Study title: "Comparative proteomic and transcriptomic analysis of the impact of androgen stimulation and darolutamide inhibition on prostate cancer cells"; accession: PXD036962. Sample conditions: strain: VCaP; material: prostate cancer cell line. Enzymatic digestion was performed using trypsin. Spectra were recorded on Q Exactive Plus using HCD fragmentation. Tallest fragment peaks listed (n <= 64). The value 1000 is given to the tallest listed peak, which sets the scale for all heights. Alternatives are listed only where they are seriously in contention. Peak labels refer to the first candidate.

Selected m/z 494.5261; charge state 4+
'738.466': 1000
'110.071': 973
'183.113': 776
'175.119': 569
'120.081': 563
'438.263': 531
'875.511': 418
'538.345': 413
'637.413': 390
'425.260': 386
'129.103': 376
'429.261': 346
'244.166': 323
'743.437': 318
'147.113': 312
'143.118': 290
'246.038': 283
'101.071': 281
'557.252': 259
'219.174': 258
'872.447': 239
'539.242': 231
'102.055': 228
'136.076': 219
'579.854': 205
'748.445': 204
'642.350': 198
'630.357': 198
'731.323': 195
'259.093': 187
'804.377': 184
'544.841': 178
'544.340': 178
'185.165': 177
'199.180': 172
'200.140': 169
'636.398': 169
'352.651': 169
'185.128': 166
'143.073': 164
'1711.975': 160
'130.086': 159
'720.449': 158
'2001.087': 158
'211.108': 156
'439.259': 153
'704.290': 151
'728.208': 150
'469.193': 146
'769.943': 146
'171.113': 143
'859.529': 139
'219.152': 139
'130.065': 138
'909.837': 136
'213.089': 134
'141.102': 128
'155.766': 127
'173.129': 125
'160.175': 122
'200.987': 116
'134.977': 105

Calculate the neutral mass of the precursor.
First m/z − 1.00728, then × 4: 1974.075 Da.

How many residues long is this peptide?
17 residues.

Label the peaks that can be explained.
| m/z | ion |
|---|---|
| 175.119 | y1 |
| 425.260 | y3 |
| 538.345 | y4 |
| 637.413 | y5 |
| 738.466 | y6 |
| 875.511 | y7 |
| 438.263 | y7(2+) |
| 544.340 | y9(2+) |
| 579.854 | y10(2+) |
| 636.398 | y11(2+) |
| 557.252 | b5 |
| 704.290 | b6 |
| 720.449 | y6-H2O |
| 429.261 | y7-H2O(2+) |
| 211.108 | b2-NH3 |
| 469.193 | b4-NH3 |
| 539.242 | b5-H2O |
| 101.071 | a1 |
| 200.140 | a2 |
| 143.118 | internal AV-CO |
| 171.113 | internal AV |
| 185.128 | internal LA |
| 259.093 | internal EE |
| 102.055 | immonium E |
| 110.071 | immonium H |
| 544.841 | y9(2+) iso1 |

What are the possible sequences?
QVEEAM(+15.99)LAVLHTVLLHR
Posterior probability: 99%